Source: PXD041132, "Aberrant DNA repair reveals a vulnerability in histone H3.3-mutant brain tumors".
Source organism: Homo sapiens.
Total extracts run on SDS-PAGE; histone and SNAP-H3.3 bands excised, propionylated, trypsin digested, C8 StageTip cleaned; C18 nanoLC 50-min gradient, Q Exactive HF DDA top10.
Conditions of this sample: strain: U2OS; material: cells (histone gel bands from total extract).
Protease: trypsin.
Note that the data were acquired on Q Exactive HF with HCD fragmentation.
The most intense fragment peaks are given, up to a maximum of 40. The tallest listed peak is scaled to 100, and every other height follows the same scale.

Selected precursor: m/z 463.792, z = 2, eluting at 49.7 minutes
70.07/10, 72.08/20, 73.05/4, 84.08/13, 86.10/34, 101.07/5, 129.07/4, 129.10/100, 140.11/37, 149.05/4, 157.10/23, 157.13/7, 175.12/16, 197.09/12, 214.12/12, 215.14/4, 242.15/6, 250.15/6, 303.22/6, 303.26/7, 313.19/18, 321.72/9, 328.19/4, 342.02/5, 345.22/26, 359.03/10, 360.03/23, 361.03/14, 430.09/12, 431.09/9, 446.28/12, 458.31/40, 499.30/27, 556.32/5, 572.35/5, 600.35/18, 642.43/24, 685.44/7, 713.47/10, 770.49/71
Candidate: GVGAK[+56.0262]LGLR - fairly high
Modified residues: propionylation on K5; Calculated mass: 925.5709 Da; Share of listed intensity explained: 61%; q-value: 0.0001; Protein: NADH dehydrogenase [ubiquinone] 1 alpha subcomplex subunit 2 (NDUFA2, O43678); Measured neutral mass: 925.569 Da; Residues the ladder does not order: G1-V2, G7-L8
Fragment annotation: 72.08 imm V; 86.10 imm L/I; 101.07 int(GA-CO); 129.07 int(GA); 129.10 a2+; 157.10 b2+; 175.12 y1+; 214.12 b3+; 313.19 int(GAK[+56.0262]); 321.72 y5++; 345.22 y3+; 458.31 y4+; 642.43 y5+; 713.47 y6+; 770.49 y7+